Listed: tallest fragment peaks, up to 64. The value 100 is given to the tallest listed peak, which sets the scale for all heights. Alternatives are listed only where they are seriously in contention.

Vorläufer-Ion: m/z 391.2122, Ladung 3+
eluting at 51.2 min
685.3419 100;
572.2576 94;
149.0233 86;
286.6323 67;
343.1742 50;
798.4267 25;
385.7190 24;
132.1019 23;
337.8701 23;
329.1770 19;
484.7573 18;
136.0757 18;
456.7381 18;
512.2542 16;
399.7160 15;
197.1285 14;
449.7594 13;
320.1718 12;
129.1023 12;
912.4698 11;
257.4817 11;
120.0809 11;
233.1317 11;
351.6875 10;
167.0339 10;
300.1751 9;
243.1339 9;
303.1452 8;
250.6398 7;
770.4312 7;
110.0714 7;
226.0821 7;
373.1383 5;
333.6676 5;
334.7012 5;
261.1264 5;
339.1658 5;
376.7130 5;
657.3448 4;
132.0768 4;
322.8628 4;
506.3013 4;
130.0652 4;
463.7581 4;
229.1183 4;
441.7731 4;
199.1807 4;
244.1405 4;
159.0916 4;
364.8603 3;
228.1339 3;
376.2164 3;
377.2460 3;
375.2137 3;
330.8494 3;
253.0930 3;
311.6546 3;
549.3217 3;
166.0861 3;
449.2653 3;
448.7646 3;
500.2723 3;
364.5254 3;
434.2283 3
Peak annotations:
| m/z | ion |
|---|---|
| 132.1019 | y(1) |
| 320.1718 | b(2) |
| 229.1183 | b(3) 2+ |
| 572.2576 | b(4) |
| 286.6323 | b(4) 2+ |
| 685.3419 | b(5) |
| 343.1742 | b(5) 2+ |
| 798.4267 | b(6) |
| 399.7160 | b(6) 2+ |
| 912.4698 | b(7) |
| 456.7381 | b(7) 2+ |
| 243.1339 | y(2)-NH3 |
| 303.1452 | b(2)-NH3 |
| 512.2542 | b(8)-NH3 2+ |
| 657.3448 | a(5) |
| 770.4312 | a(6) |
| 228.1339 | IN internal |
| 253.0930 | HD internal |
| 110.0714 | imm(H) |
| 136.0757 | imm(Y) |
Best candidate: YRHDLINQL
Certainty: 0.99
Modified residues: none
Molecular formula: C52H82N16O15
Mass error: +0.2 ppm
Share of listed intensity explained: 56%
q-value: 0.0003
Precursor neutral mass: 1170.615 Da

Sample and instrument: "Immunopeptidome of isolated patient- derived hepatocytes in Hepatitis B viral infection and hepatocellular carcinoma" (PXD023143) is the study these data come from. Sampled organism(s): Homo sapiens. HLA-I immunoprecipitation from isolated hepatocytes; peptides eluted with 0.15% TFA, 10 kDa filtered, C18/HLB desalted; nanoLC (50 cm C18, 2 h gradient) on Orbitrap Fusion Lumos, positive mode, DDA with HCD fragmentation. Recorded for this sample: extract: HLA-I bound peptides (immunoprecipitation). Protease digestion: not performed. Instrument: Orbitrap Fusion Lumos (fragmentation by HCD).